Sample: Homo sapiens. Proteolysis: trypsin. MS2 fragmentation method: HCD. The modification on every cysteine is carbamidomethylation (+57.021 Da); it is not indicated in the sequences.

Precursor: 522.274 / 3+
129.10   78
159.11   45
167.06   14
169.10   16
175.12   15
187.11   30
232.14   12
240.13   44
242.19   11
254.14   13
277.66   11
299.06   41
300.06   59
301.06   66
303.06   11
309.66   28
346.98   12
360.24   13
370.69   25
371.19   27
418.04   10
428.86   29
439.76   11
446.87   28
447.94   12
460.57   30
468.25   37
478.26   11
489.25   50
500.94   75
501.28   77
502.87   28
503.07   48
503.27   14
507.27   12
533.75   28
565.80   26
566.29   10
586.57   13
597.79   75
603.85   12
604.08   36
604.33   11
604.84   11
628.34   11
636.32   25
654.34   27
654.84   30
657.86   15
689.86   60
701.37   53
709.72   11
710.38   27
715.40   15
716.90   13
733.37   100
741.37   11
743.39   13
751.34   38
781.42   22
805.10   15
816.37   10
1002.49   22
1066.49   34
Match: VSALKSEVDEM(ox)KGR
Probability: 0.99
Next best: none
Modified residues: oxidation on M11 | Molecular formula: C64H113N19O24S | Intensity explained: 54% | Bond coverage: 12 of 13 | Species: Homo sapiens | Neutral mass: 1563.800 Da
Identified fragments:
m/z 733.37: y13 2+
m/z 501.28: precursor-CH4SO 3+ M+1
m/z 500.94: precursor-CH4SO 3+
m/z 597.79: y10 2+
m/z 689.86: y12 2+
m/z 701.37: y13-CH4SO 2+
m/z 489.25: y13 3+
m/z 159.11: a2
m/z 240.13: b3-H2O
m/z 751.34: y6
m/z 1066.49: y9
m/z 654.84: y11 2+ M+1
m/z 187.11: b2
m/z 533.75: y9 2+
m/z 309.66: y5-H2O 2+
m/z 654.34: y11 2+
m/z 565.80: y10-CH4SO 2+
m/z 636.32: y5
m/z 1002.49: y9-CH4SO
m/z 169.10: b2-H2O
m/z 175.12: y1
m/z 657.86: y12-CH4SO 2+
m/z 715.40: b7
m/z 360.24: y3
m/z 254.14: y4 2+
m/z 507.27: y4
m/z 232.14: y2